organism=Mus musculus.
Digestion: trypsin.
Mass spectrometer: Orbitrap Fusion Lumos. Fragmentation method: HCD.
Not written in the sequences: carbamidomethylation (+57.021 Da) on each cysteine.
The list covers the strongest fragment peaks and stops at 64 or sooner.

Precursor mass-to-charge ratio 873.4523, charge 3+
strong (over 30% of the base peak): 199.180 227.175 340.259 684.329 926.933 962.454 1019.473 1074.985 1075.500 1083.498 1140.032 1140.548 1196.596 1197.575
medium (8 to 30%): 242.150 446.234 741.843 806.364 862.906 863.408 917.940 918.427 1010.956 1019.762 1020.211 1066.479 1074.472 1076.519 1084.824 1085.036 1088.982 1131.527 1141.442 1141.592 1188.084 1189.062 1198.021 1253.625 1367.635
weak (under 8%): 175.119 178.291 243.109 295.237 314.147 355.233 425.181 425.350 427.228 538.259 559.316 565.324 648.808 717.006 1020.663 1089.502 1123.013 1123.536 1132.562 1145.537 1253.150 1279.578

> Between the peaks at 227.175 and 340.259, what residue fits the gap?
The residue matching the gap of 113.084 is leucine or isoleucine (L/I), residue mass 113.084.

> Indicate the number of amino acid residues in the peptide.
Residue count: 23.

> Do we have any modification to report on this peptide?
No, none.

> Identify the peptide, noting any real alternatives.
ILIIQNAQLEDAGSYNCRLPSSR
Confidence in the match: 99%

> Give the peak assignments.
175.119 → y1
199.180 → a2
227.175 → b2
242.150 → internal IQ
243.109 → internal QN
314.147 → internal QNA
340.259 → b3
355.233 → internal IIQ
427.228 → internal IQNA
446.234 → y4
559.316 → y5
648.808 → y11++
684.329 → y12++
741.843 → y13++
806.364 → y14++
862.906 → y15++
863.408 → y15++ isotope
917.940 → y16-H2O++
918.427 → y16-NH3++
926.933 → y16++
962.454 → y17++
1010.956 → y18-NH3++
1019.473 → y18++
1074.985 → y19-NH3++
1083.498 → y19++
1131.527 → y20-NH3++
1140.032 → y20++
1188.084 → y21-NH3++
1196.596 → y21++
1279.578 → y11-NH3
1367.635 → y12